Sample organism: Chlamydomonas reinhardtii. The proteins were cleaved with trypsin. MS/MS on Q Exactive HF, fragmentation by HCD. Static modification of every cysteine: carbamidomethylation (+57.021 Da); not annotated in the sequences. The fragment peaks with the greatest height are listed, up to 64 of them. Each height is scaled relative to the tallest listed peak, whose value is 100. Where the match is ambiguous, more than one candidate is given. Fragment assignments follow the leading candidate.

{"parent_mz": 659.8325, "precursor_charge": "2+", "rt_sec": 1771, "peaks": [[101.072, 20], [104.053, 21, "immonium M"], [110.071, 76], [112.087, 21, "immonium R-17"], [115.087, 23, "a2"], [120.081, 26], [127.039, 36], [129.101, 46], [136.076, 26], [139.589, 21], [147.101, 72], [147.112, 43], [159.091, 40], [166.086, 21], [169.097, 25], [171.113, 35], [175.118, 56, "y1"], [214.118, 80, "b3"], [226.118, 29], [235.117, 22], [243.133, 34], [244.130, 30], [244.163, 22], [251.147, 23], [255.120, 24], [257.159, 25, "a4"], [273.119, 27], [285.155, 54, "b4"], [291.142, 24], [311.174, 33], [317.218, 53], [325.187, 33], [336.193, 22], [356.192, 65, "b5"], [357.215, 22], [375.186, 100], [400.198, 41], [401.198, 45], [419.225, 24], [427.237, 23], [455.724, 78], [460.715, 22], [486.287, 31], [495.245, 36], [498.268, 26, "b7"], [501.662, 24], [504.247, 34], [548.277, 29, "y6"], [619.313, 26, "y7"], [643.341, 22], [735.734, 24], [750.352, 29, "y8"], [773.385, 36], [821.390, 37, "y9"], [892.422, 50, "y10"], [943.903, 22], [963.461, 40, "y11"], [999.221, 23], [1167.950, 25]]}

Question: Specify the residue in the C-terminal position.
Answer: Residue: arginine (R).

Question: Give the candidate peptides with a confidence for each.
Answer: AAAAAAAAMAGTASGR (almost certain)

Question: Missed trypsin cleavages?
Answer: No.